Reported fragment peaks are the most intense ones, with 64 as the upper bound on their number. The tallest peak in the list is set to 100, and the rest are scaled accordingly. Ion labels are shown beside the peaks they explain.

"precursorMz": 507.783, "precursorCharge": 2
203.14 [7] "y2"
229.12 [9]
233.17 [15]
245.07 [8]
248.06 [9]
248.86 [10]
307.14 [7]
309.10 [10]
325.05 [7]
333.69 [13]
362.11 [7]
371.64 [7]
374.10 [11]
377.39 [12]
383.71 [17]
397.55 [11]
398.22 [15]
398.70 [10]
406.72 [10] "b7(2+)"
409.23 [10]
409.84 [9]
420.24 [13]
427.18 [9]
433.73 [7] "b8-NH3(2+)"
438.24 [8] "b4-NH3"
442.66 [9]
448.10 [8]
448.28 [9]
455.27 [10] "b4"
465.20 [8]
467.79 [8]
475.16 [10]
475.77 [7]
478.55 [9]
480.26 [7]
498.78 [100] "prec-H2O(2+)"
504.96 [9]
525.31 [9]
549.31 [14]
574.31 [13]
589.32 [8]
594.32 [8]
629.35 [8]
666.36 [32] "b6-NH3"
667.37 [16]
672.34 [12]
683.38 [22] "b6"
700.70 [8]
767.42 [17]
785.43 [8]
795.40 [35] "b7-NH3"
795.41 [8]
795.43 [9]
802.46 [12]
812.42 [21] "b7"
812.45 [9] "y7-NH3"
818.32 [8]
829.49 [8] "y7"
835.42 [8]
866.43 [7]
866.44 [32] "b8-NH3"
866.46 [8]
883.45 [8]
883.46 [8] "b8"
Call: QGLRLDEAL, probability 99%
Elemental formula: C43H75N13O15
Calculated mass: 1013.5506 Da
Protein match: Golgi-specific brefeldin A-resistance guanine nucleotide exchange factor 1 (Gbf1, Q6DFZ1)
Location: 774-782
Observed mass: 1013.551 Da

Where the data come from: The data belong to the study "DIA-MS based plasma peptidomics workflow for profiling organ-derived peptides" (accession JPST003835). The sample was taken from Mus musculus. The sample: material: plasma; extract: endogenous peptide extract. Keep in mind that nobody digested this sample with a protease before measuring it. The spectra were recorded on timsTOF HT.